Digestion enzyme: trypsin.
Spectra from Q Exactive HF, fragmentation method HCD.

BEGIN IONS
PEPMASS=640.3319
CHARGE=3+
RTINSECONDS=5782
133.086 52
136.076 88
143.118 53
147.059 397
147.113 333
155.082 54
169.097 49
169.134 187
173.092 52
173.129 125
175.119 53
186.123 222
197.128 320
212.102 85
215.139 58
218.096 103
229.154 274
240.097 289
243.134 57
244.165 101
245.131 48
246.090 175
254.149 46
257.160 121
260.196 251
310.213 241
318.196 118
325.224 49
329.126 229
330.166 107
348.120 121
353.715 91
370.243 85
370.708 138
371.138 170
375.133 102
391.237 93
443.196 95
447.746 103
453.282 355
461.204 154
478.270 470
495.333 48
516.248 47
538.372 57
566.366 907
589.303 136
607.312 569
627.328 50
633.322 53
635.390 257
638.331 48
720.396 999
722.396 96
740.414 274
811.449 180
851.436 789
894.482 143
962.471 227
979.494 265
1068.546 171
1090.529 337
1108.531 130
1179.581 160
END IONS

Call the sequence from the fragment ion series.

Precursor neutral mass is 1917.974 Da (m/z 640.3319, charge state 3+).

In the y series, reading runs from the C-terminus and begins at water plus a proton (19.018):
y1 147.113: +128.095 = K
y2 260.196: +113.083 = L/I
y3 391.237: +131.041 = M
y4 478.270: +87.033 = S
y5 607.312: +129.042 = E
y6 720.396: +113.084 = L/I
y7 851.436: +131.040 = M
y8 979.494: +128.058 = Q
y9 1108.531: +129.037 = a mass that would fit E
y10 1179.581: +71.050 = A
The whole peptide (MH+) lies 739.40 above the last y ion, matching an unread stretch

b series from the N-terminal end, starting value H+ (1.007):
b? 257.160: +256.153 = tentatively K + Q, order unknown
b? 453.282: +196.122 = tentatively P + V, order unknown
b? 566.366: +113.084 = L/I
b? 740.414: +174.048 = C(+71.04)
b? 811.449: +71.035 = A
b? 1068.546: +257.097 = tentatively A + W, or E + Q, order unknown

From these steps alone: [256.153][196.122]LC(pam)A[129.037]QMLESMLK. L = Leu or Ile.

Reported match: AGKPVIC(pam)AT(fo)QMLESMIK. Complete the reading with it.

- AGK: calculated 256.154, observed 256.153
- PV: calculated 196.121, observed 196.122
- T(fo): calculated 129.043, observed 129.037
The peptide's calculated mass is 1917.973 Da.

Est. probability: 90%
Ions assigned:
mz,ion
147.113,y1
169.097,b4-17(2+)
169.134,internal-PV-28
186.123,internal-GK
197.128,internal-PV
215.139,internal-LE-28
218.096,internal-C(pam)A-28
243.134,internal-LE
245.131,internal-ML
246.090,internal-C(pam)A
257.160,b3
260.196,y2
310.213,internal-PVI
325.224,internal-KPV
330.166,internal-LES
348.120,internal-ESM
370.708,b7(2+)
375.133,internal-C(pam)AT(fo)
391.237,y3
453.282,b5
461.204,internal-MLES
478.270,y4
538.372,a6
566.366,b6
589.303,y5-18
607.312,y5
720.396,y6
722.396,b7-18
740.414,b7
811.449,b8
851.436,y7
962.471,y8-17
979.494,y8
1068.546,b10
1090.529,y9-18
1108.531,y9
1179.581,y10